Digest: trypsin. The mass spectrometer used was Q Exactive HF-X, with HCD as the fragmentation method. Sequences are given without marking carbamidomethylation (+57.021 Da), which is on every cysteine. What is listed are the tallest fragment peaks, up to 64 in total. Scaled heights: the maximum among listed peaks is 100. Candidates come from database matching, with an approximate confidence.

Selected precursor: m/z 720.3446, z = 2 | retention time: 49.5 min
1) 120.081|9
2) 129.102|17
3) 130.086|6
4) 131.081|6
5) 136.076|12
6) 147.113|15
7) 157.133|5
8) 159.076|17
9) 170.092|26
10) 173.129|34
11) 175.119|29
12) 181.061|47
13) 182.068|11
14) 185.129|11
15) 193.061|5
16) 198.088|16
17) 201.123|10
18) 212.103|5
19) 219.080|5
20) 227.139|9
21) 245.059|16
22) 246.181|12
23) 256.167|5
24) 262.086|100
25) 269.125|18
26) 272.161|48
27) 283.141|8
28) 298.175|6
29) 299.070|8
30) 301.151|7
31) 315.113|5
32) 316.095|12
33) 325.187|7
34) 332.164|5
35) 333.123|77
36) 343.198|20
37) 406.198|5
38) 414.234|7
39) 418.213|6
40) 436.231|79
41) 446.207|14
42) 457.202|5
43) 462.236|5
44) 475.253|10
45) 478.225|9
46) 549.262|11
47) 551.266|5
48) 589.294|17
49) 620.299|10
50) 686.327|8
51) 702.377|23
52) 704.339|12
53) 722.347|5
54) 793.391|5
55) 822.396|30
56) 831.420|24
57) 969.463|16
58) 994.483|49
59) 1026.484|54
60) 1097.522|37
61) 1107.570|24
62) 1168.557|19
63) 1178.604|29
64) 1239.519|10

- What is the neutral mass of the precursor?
  1438.675 Da, calculated as (m/z − 1.00728) × 2.

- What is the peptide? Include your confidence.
  NM(ox)ALYELNNDVK
Chance of being right: 99%

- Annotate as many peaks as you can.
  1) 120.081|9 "?"
2) 129.102|17 "y1-H2O"
3) 130.086|6 "y1-NH3"
4) 131.081|6 "?"
5) 136.076|12 "Y immonium"
6) 147.113|15 "y1"
7) 157.133|5 "?"
8) 159.076|17 "?"
9) 170.092|26 "?"
10) 173.129|34 "?"
11) 175.119|29 "?"
12) 181.061|47 "?"
13) 182.068|11 "?"
14) 185.129|11 "?"
15) 193.061|5 "?"
16) 198.088|16 "b2-CH4SO"
17) 201.123|10 "?"
18) 212.103|5 "?"
19) 219.080|5 "?"
20) 227.139|9 "?"
21) 245.059|16 "b2-NH3"
22) 246.181|12 "y2"
23) 256.167|5 "?"
24) 262.086|100 "b2"
25) 269.125|18 "b3-CH4SO"
26) 272.161|48 "?"
27) 283.141|8 "?"
28) 298.175|6 "?"
29) 299.070|8 "?"
30) 301.151|7 "?"
31) 315.113|5 "b3-H2O"
32) 316.095|12 "b3-NH3"
33) 325.187|7 "?"
34) 332.164|5 "internal M(ox)AL"
35) 333.123|77 "b3"
36) 343.198|20 "y3-H2O"
37) 406.198|5 "internal LYE"
38) 414.234|7 "?"
39) 418.213|6 "a4"
40) 436.231|79 "?"
41) 446.207|14 "b4"
42) 457.202|5 "internal LNND"
43) 462.236|5 "?"
44) 475.253|10 "y4"
45) 478.225|9 "?"
46) 549.262|11 "?"
47) 551.266|5 "?"
48) 589.294|17 "y5"
49) 620.299|10 "?"
50) 686.327|8 "?"
51) 702.377|23 "y6"
52) 704.339|12 "?"
53) 722.347|5 "?"
54) 793.391|5 "?"
55) 822.396|30 "?"
56) 831.420|24 "y7"
57) 969.463|16 "?"
58) 994.483|49 "y8"
59) 1026.484|54 "?"
60) 1097.522|37 "?"
61) 1107.570|24 "y9"
62) 1168.557|19 "?"
63) 1178.604|29 "y10"
64) 1239.519|10 "?"
Probable second peptide in the scan: SALAAGFTTAASTDR, charge 2, m/z 720.36; its peaks: 159.076 (b2), 175.119 (y1), 272.161 (b3), 414.234 (b5), 478.225 (y4), 549.262 (y5), 620.299 (y6), 822.396 (y8), 969.463 (y9), 1026.484 (y10), 1097.522 (y11), 1168.557 (y12)